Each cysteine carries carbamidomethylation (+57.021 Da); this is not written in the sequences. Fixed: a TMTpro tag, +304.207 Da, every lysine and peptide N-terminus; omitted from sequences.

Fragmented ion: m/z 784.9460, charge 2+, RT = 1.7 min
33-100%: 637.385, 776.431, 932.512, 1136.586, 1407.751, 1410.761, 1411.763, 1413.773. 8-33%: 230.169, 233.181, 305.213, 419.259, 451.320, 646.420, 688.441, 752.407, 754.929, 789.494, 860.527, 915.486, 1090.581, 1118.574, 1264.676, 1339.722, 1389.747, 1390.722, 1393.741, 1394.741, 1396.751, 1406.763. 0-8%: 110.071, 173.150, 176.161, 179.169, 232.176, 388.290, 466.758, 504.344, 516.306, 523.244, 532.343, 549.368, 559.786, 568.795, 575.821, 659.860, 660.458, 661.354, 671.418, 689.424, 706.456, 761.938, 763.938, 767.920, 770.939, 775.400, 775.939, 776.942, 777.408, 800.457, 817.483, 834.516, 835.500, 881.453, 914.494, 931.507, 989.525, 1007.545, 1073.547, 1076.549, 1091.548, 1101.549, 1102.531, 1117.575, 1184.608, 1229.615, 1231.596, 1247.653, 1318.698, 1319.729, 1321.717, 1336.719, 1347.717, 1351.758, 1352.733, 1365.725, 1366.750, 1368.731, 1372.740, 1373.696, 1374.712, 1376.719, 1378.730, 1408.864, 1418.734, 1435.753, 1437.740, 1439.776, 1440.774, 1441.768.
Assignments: 305.213: intact tag, 419.259: b1, 451.320: y1, 466.758: b5²⁺, 504.344: a2, 532.343: b2, 559.786: b7²⁺, 575.821: y7²⁺, 637.385: y3, 671.418: b3-NH3, 688.441: b3, 752.407: y4, 775.939: p-H2O²⁺, 776.431: p-NH3²⁺, 789.494: a4, 800.457: b4-NH3, 817.483: b4, 881.453: y5, 914.494: b5-H2O, 915.486: b5-NH3, 932.512: b5, 989.525: b6, 1090.581: a7, 1101.549: b7-NH3, 1118.574: b7
Suggested sequence: NLREDGEK
How sure: very high, 99%
Modifications: only the fixed ones; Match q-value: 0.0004; Neutral mass: 1567.877 Da

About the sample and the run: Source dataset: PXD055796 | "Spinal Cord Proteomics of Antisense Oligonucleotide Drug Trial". Sample origin: Homo sapiens. Post-mortem spinal cord tissue from C9orf72 ALS patients treated with the antisense oligonucleotide BIIB078, untreated C9orf72 ALS cases and controls was profiled by global proteomics to assess target engagement and proteome changes. Samples were TMT-multiplexed in two batches, each fractionated offline by high-pH reversed-phase chromatography. Sample details: run type: fraction series; material: spinal cord tissue; extract: high-pH reversed-phase peptide fraction; fraction: 62. The enzyme used for digestion was trypsin. Which instrument and fragmentation? Orbitrap Astral and HCD.